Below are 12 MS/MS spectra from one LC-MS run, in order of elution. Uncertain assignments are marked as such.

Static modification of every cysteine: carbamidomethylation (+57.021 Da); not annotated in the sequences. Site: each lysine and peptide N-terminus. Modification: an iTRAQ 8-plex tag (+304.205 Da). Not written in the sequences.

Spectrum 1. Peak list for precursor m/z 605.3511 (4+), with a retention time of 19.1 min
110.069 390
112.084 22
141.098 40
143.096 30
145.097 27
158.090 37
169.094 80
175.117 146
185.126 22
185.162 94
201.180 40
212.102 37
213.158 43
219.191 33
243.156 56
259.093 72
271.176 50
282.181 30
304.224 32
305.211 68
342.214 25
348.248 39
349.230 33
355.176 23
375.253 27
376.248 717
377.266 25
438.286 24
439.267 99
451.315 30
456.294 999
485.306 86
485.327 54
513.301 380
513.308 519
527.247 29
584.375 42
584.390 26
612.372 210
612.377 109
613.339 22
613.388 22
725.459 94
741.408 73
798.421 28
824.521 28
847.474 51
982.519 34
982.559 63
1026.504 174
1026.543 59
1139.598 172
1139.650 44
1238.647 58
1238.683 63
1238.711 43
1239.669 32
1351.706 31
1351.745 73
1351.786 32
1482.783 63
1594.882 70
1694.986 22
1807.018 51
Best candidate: AHVIVIGATNRPNSIDPALR
Probability: 90%
Modified residues: only the fixed ones | Calculated mass: 2417.3810 Da
Assignments: 110.069 [immonium H], 158.090 [y1-NH3], 175.117 [y1], 212.102 [int(PN)], 213.158 [int(VI)], 271.176 [y2-NH3], 282.181 [int(PAL)], 305.211 [whole tag], 342.214 [y3-NH3], 348.248 [a1], 376.248 [b1], 439.267 [y4-NH3], 456.294 [y4], 485.306 [a2], 513.308 [b2], 527.247 [int(PNSID)], 584.375 [a3], 612.377 [b3], 725.459 [b4], 741.408 [y14^2], 824.521 [b5], 847.474 [y16^2], 982.519 [y9], 1594.882 [y15], 1807.018 [y17]

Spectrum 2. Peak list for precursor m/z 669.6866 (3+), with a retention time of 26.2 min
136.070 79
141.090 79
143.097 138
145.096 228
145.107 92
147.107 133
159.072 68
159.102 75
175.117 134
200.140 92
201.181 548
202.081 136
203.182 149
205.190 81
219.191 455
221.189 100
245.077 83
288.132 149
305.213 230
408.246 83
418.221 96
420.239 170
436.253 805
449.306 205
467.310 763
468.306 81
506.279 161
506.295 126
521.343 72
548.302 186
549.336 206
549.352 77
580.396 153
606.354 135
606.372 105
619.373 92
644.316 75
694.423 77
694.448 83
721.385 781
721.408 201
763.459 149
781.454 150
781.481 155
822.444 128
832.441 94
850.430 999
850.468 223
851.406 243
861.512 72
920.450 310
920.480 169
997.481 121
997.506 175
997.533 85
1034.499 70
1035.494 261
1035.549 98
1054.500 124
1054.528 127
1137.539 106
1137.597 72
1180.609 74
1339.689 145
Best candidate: SGGIQGGISNGEIINMR
Probability: 70%
Assignments: 175.117 [y1], 305.213 [whole tag], 506.295 [b3], 619.373 [b4], 832.441 [y7]

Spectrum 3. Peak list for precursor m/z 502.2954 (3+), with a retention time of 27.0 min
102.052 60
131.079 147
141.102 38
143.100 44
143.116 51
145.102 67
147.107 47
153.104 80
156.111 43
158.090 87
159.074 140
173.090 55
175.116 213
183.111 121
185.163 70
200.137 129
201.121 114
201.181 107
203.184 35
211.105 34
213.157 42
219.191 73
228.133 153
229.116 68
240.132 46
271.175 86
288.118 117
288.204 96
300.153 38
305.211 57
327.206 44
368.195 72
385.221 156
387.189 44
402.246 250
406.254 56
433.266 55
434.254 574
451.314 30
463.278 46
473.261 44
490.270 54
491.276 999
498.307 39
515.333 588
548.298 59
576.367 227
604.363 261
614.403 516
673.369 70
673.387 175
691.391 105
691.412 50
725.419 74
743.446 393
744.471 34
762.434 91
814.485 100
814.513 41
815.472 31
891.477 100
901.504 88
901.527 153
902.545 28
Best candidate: EGISAEVINLR
Probability: 99%
Modified residues: only the fixed ones | Calculated mass: 1503.8564 Da
Assignments: 158.090 [y1-NH3], 175.116 [y1], 228.133 [int(IN)], 271.175 [y2-NH3], 288.118 [int(SAE)], 288.204 [y2], 305.211 [whole tag], 327.206 [int(VIN)], 385.221 [y3-NH3], 387.189 [int(SAEV)], 402.246 [y3], 406.254 [a1], 434.254 [b1], 463.278 [a2], 473.261 [b2-H2O], 491.276 [b2], 498.307 [y4-NH3], 515.333 [y4], 576.367 [a3], 604.363 [b3], 614.403 [y5], 673.387 [b4-H2O], 691.391 [b4], 725.419 [y6-H2O], 743.446 [y6], 762.434 [b5], 814.485 [y7], 891.477 [b6], 901.504 [y8]

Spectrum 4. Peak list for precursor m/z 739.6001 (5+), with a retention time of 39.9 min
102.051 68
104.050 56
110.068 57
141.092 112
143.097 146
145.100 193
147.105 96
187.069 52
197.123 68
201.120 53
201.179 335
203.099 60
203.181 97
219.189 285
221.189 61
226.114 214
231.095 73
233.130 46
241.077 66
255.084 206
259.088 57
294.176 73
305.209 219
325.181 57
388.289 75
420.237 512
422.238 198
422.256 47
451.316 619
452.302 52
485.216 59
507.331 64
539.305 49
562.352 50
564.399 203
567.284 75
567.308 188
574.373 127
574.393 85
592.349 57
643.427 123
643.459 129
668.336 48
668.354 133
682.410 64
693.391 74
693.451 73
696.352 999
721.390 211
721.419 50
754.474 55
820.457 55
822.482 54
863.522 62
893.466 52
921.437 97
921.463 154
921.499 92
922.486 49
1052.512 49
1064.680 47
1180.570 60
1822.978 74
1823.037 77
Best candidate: DFEPQMQPLKPPVQLGEVTEEELK
Probability: 90%
Modified residues: only the fixed ones | Calculated mass: 3693.0103 Da
Assignments: 104.050 [immonium M], 420.237 [b1], 422.238 [int(PPVQ)], 451.316 [y1], 485.216 [int(PQMQ)], 539.305 [a2], 564.399 [y2], 567.308 [b2], 592.349 [int(PPVQLG)], 668.354 [a3], 693.451 [y3], 696.352 [b3], 822.482 [y4], 893.466 [a5], 921.463 [b5], 1052.512 [b6], 1180.570 [b7], 1822.978 [b10]

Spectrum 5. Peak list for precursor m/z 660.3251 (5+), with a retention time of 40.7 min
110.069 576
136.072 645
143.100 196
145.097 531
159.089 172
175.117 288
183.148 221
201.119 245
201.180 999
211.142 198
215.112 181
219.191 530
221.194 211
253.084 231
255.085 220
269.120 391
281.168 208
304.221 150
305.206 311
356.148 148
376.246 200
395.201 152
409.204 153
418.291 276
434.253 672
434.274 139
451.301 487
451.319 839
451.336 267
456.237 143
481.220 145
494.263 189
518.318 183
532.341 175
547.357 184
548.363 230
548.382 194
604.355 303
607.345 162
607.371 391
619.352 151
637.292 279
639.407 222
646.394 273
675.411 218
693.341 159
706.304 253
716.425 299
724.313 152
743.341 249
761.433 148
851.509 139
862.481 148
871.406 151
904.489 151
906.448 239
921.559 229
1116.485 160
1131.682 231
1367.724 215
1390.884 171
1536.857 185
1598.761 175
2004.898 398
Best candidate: ELGAPIVMHNYLTGGFTANTSLAHYCR
Probability: 60%
Assignments: 110.069 [immonium H], 136.072 [immonium Y], 175.117 [y1], 434.253 [b1], 604.355 [b3], 706.304 [y5]

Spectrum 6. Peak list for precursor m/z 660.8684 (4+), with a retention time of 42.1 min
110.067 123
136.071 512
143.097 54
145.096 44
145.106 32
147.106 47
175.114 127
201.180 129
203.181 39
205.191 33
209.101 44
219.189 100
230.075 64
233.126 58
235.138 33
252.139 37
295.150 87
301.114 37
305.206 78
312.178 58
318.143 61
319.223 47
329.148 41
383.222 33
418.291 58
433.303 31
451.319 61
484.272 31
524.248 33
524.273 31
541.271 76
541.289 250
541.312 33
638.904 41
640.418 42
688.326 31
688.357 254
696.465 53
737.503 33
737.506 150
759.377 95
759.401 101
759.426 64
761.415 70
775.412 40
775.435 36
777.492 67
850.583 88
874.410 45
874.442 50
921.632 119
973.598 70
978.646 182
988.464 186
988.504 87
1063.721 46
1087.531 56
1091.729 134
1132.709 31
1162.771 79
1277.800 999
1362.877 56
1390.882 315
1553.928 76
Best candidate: KLAGLADLYVNDAFGTAHR
Probability: 99%
Modified residues: only the fixed ones | Calculated mass: 2639.4645 Da
Assignments: 209.101 [int(AH)], 230.075 [int(ND)], 295.150 [y2-NH3], 301.114 [int(NDA)], 312.178 [y2], 383.222 [y3], 484.272 [y4], 524.248 [y5-NH3], 541.289 [y5], 688.357 [y6], 737.506 [b1], 759.401 [y7], 777.492 [b9^2], 850.583 [b2], 874.410 [y8], 921.632 [b3], 978.646 [b4], 988.464 [y9], 1087.531 [y10], 1091.729 [b5], 1162.771 [b6], 1277.800 [b7], 1390.882 [b8], 1553.928 [b9]

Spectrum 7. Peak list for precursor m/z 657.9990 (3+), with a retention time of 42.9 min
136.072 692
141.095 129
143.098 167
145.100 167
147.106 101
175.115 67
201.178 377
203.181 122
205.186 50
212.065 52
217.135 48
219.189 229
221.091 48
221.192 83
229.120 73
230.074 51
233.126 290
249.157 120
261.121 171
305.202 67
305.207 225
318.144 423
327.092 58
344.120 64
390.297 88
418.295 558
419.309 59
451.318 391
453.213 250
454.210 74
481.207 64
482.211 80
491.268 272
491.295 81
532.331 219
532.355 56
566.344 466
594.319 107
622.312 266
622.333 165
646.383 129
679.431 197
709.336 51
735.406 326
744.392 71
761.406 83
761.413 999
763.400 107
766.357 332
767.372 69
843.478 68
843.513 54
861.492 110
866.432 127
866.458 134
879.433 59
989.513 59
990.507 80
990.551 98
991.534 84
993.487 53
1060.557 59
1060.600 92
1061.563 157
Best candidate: GEMLMLNIGSMSTGAR
Probability: 90%
Modified residues: only the fixed ones | Calculated mass: 1970.9894 Da
Assignments: 491.268 [b2], 594.319 [a3], 622.312 [b3], 709.336 [y7], 735.406 [b4], 766.357 [y8], 866.432 [b5], 879.433 [y9], 993.487 [y10]

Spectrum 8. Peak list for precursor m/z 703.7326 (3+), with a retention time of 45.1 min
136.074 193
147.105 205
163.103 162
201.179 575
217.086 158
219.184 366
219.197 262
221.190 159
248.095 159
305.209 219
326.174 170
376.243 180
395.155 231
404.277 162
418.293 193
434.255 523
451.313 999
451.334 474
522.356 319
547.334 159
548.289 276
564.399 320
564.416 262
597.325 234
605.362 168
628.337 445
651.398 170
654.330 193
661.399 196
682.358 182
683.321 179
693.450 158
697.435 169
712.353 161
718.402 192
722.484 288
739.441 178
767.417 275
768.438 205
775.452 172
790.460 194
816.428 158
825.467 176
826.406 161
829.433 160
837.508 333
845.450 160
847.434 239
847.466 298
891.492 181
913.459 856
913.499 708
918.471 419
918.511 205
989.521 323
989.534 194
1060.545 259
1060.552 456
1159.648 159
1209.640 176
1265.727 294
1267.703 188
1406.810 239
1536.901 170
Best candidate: AGDIEGAAAVLDSAIK
Probability: 98%
Modified residues: only the fixed ones | Calculated mass: 2108.1939 Da
Assignments: 305.209 [whole tag], 376.243 [b1], 451.313 [y1], 548.289 [b3], 564.399 [y2], 651.398 [y11-H2O^2], 722.484 [y4], 829.433 [b6-H2O], 837.508 [y5], 847.434 [b6], 918.471 [b7], 989.521 [b8], 1060.552 [b9], 1159.648 [b10]

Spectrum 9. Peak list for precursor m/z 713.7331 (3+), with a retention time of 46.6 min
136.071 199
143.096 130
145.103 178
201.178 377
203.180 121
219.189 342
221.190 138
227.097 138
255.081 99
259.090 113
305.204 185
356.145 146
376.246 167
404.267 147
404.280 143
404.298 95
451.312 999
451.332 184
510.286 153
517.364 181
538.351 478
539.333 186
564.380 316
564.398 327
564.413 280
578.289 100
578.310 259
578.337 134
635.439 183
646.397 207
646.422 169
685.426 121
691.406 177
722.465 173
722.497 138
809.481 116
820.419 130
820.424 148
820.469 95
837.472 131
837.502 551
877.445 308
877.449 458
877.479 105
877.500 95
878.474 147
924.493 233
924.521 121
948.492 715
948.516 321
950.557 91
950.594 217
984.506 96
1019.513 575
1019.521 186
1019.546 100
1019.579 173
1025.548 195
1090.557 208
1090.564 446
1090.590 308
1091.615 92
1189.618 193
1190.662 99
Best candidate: ASDIEGAAAVLDSAIK
Probability: 99%
Modified residues: only the fixed ones | Calculated mass: 2138.2044 Da
Assignments: 376.246 [b1], 451.312 [y1], 564.398 [y2], 578.310 [b3], 635.439 [y3], 691.406 [b4], 722.465 [y4], 820.424 [b5], 820.469 [y5-NH3], 837.502 [y5], 877.449 [b6], 948.492 [b7], 950.594 [y6], 1019.521 [b8], 1090.564 [b9], 1189.618 [b10]

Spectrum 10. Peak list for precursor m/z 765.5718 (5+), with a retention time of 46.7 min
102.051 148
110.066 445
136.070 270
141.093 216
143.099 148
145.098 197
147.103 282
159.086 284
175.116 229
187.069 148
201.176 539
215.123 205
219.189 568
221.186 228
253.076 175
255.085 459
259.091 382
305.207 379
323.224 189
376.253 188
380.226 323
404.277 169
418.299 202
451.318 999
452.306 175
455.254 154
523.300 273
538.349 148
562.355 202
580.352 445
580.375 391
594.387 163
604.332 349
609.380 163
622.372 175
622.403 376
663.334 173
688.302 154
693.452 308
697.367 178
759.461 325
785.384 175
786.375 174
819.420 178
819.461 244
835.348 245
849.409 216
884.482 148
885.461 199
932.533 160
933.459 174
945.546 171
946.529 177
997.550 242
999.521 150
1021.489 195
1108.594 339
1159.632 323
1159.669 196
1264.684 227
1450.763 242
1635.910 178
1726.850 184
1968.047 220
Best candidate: AFVHWYVGEGM[+15.9949]EEGEFSEAREDLAALEK
Probability: 90%
Modified residues: oxidation on M11 | Calculated mass: 3822.8661 Da
Assignments: 376.253 [b1], 380.226 [b4^2], 451.318 [y1], 562.355 [y2-H2O], 580.352 [y2], 594.387 [a3], 604.332 [b7^2], 693.452 [y3], 697.367 [b9^2], 759.461 [b4], 945.546 [b5], 1021.489 [b15^2], 1108.594 [b6], 1264.684 [b8], 1450.763 [b10], 1635.910 [y12], 1726.850 [b12]

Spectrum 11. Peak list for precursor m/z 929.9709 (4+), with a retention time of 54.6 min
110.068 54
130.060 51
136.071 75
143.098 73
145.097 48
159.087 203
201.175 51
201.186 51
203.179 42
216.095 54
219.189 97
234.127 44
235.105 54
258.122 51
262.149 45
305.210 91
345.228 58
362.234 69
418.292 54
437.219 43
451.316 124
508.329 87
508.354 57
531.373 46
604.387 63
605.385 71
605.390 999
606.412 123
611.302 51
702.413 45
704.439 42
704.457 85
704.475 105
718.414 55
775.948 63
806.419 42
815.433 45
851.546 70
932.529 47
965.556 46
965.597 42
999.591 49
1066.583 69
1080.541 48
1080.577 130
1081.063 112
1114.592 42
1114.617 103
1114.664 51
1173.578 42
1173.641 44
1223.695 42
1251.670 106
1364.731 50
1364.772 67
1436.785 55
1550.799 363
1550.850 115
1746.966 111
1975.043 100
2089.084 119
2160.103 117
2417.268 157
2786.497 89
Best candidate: GPLENLADHLADPVNNNAWAYATNFVPGK
Probability: 99%
Modified residues: only the fixed ones | Calculated mass: 3715.9208 Da
Assignments: 258.122 [int(AW)], 305.210 [whole tag], 362.234 [b1], 451.316 [y1], 605.390 [y3], 704.457 [y4], 806.419 [y12-NH3^2], 815.433 [b13-H2O^2], 851.546 [y5], 965.556 [y6], 999.591 [b7], 1080.541 [b18^2], 1114.617 [b8], 1173.578 [b19^2], 1251.670 [b9], 1364.731 [b10], 1550.799 [b12], 1746.966 [b14], 1975.043 [b16], 2089.084 [b17], 2160.103 [b18]

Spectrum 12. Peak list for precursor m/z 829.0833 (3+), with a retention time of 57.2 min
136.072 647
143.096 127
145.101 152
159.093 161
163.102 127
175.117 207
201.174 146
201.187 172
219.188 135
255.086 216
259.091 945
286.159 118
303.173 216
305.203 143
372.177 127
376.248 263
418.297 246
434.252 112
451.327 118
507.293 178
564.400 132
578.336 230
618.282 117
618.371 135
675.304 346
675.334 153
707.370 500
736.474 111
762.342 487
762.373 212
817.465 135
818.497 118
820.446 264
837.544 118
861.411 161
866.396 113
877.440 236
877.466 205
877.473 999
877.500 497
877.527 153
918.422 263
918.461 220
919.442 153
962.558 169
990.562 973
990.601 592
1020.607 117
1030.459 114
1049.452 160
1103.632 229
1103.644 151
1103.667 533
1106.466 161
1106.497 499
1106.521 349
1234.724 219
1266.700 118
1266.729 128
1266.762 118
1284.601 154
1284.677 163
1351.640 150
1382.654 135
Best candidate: AMAELGLLYLGMGVSGGEEGAR
Probability: 99%
Modified residues: only the fixed ones | Calculated mass: 2484.2659 Da
Assignments: 175.117 [y1], 303.173 [y3], 376.248 [b1], 507.293 [b2], 578.336 [b3], 618.282 [y6], 675.304 [y7], 707.370 [b4], 762.342 [y8], 820.446 [b5], 861.411 [y9], 877.473 [b6], 918.422 [y10], 962.558 [a7], 990.562 [b7], 1049.452 [y11], 1103.644 [b8], 1106.497 [y12], 1266.700 [b9], 1382.654 [y14]

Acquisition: The origin of the sample is Arachis hypogaea. Sample details: run type: fraction series; material: shell; extract: high-pH reversed-phase peptide fraction; itraq channels: mixed treatment conditions. The digesting enzyme was trypsin. Acquisition was done on TripleTOF 5600.